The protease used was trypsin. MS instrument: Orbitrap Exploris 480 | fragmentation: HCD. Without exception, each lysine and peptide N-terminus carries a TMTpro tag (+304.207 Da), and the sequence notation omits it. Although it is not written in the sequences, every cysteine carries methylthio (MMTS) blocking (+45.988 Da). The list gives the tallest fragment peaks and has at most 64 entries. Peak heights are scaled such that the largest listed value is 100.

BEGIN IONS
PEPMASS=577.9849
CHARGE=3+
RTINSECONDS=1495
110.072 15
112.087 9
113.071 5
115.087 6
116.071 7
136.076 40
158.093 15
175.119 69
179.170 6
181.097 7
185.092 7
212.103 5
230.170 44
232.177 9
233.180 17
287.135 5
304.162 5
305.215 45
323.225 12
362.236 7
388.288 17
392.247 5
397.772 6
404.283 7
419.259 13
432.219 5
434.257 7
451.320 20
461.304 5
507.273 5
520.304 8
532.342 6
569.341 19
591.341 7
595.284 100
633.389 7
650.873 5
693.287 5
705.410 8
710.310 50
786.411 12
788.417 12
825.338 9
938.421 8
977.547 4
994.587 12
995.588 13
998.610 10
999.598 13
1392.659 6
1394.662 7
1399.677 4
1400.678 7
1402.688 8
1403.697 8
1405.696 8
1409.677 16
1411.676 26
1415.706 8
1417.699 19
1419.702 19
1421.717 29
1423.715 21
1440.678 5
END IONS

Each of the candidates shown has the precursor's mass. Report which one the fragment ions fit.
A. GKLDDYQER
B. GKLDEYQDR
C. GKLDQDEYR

A, sequence GKLDDYQER. Counting the matched b and y ions gives 11 for A, 6 for B and 6 for C.

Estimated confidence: 99%
Annotation:
imm. R-NH3: 112.087
imm. Y: 136.076
y1-NH3: 158.093
y1: 175.119
y2-NH3: 287.135
y2: 304.162
tag ion: 305.215
b1: 362.236
b2++: 397.772
y3: 432.219
b5++: 569.341
y4: 595.284
b6++: 650.873
y5-NH3: 693.287
y5: 710.310
y6: 825.338
y7: 938.421